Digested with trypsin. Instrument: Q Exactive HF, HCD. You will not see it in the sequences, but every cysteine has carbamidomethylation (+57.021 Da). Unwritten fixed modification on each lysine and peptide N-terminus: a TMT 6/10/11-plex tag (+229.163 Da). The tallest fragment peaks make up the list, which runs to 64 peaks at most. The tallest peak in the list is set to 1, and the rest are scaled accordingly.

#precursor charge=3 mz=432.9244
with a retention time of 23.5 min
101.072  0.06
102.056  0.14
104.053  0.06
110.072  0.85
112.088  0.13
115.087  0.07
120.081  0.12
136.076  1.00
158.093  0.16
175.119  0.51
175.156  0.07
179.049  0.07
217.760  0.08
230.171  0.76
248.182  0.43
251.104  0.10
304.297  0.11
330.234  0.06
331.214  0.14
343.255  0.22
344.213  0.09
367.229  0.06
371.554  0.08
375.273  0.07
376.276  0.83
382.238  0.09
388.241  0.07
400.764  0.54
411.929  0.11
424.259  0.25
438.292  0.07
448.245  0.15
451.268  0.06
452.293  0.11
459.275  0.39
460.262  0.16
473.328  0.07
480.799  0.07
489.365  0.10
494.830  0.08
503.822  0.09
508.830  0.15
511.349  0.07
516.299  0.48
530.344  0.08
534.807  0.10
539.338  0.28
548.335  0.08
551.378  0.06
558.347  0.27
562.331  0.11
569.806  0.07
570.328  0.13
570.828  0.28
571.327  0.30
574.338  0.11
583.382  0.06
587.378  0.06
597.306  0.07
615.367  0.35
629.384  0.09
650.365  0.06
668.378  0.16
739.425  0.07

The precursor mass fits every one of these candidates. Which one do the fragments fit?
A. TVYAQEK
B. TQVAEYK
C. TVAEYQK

(B)
Matched b and y ions by option: 2 for A, 8 for B and 2 for C.

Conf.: 99%
Fragment ions:
imm(Q) 101.07
imm(E) 102.06
imm(Y) 136.08
intact tag 230.17
b1+ 331.21
y1+ 376.28
b2+ 459.28
a3+ 530.34
y2+ 539.34
b3+ 558.35
b4+ 629.38
y3-H2O+ 650.37
y3+ 668.38
y4+ 739.43